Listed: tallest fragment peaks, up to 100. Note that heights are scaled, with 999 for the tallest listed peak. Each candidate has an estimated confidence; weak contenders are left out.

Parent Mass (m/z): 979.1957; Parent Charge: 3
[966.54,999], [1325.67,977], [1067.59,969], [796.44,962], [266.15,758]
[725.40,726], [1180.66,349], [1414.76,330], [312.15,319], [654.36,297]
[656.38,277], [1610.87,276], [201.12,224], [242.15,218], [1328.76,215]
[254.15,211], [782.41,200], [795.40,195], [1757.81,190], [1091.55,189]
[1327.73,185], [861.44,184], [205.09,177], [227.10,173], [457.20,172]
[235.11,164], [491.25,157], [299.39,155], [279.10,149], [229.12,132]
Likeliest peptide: LLGFGPAVDGSPVDPVSFLTGIAATAVAHR
P(correct): 90%
Could also be: n/a
Precursor mass error: +1.7 ppm; Matched intensity: 69%; Bonds covered: 10 of 29; Protein: Pep3/Vps18/deep orange domain-containing protein (PHATR_44037, B5Y555); Residues: 260-289; Taxon: Phaeodactylum tricornutum; Neutral mass: 2934.565 Da; Order taken from the database: L1-A7, V8-D14, P15-V16, G21-I22, T25-R30
Assignments:
* 205.09 = int(GF)
* 235.11 = int(SF)
* 242.15 = int(GIA)
* 312.15 = int(PVD)
* 654.36 = y6
* 656.38 = b7
* 725.40 = y7
* 796.44 = y8
* 966.54 = y10
* 1067.59 = y11
* 1180.66 = y12
* 1325.67 = b14
* 1327.73 = y13
* 1414.76 = y14
* 1610.87 = y16

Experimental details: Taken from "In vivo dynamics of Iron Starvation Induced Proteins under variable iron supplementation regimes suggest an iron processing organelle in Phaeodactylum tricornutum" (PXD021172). The sample derives from Phaeodactylum tricornutum. Sample conditions: material: cells. Digestion was done with trypsin. Run on Q Exactive Plus.